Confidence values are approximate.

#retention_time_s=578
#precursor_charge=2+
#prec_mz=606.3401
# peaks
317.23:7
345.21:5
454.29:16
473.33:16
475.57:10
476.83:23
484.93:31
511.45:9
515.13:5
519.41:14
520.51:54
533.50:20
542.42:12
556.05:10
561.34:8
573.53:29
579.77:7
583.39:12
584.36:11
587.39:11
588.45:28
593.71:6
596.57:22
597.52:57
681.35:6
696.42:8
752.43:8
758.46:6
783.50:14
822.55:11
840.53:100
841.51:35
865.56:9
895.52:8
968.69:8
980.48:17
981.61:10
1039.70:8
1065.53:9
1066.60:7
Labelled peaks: 840.53 [y8], 597.52 [precursor-H2O²⁺], 520.51 [y10²⁺], 841.51 [y8+i], 484.93 [y9²⁺], 533.50 [b11²⁺], 454.29 [y4], 783.50 [y7], 583.39 [y5], 822.55 [y8-H2O], 556.05 [y11²⁺], 511.45 [y10-H2O²⁺], 1065.53 [b11], 1039.70 [y10], 895.52 [b9], 696.42 [y6], 968.69 [y9], 317.23 [y3], 1066.60 [b11+i], 758.46 [b8]
Match: TAAKGSIEHGLK (very strong, 99%)
Calculated monoisotopic mass: 1210.6670 Da
Precursor mass error: -1.1 ppm
Share of listed intensity explained: 63%
Cleavages seen: 10 of 11
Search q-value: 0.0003
Taxon: Bacillus subtilis
Precursor neutral mass: 1210.666 Da

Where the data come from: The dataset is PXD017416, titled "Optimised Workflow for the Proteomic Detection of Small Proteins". Sample from Bacillus subtilis subsp. subtilis str. 168. The sample: strain: 168 trp+; material: cells (intracellular proteins); extract: Arg-C digest; method: LTQ Orbitrap Elite, CID. Fragmentation method: CID. Low-resolution MS/MS; allow 0.5 m/z on fragment masses.